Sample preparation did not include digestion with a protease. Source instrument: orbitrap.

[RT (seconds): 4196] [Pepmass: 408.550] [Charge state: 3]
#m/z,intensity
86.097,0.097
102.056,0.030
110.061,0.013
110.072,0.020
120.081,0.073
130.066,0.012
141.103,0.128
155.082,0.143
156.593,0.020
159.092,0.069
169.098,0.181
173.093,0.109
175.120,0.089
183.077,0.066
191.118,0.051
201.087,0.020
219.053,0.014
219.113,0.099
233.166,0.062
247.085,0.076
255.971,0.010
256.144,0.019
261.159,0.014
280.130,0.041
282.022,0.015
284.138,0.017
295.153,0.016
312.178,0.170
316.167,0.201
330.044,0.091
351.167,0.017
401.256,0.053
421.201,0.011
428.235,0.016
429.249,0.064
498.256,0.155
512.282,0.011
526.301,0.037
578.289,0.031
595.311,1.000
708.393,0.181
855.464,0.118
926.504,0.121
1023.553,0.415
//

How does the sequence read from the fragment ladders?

The 3+ precursor at m/z 408.550 corresponds to a neutral mass of 1222.628 Da.

Stepping through the y ions from the C-terminus, beginning from water plus a proton (19.018):
y1 175.120: +156.102 = R
y2 312.178: +137.058 = H
y3 498.256: +186.078 = W
y4 595.311: +97.055 = P
y5 708.393: +113.082 = L/I
y6 855.464: +147.071 = F
y7 926.504: +71.040 = A
y8 1023.553: +97.049 = P
Last y -> MH+ (whole peptide): 200.08 = a mass that would fit A + E

Result: {200.08}PAFLPWHR, incomplete where a mass is shown. Leu and Ile weigh the same, so both are written L.

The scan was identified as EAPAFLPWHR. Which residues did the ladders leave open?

200.08: EA, 200.080 by calculation
Its calculated mass is 1222.625 Da, and the precursor gives 1222.628.

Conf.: 99%
Identified fragments: y1 175.120, y2 312.178, y2²⁺ 156.593, y3 498.256, y4 595.311, y5 708.393, y6 855.464, y6²⁺ 428.235, y7 926.504, y8 1023.553, y8²⁺ 512.282, b2 201.087, y2-NH3 295.153, y4-NH3 578.289, b2-H2O 183.077, b3-H2O 280.130, b4-H2O 351.167, a1 102.056, a2 173.093, internal AP-CO 141.103, internal AP 169.098, internal AF-CO 191.118, internal AF 219.113, internal FL-CO 233.166, internal PW-CO 256.144, internal FL 261.159, internal PW 284.138, internal PAF 316.167, internal PWH 421.201, internal PAFL 429.249, internal PAFLP 526.301, imm. L/I 86.097, imm. H 110.072, imm. F 120.081, imm. W 159.092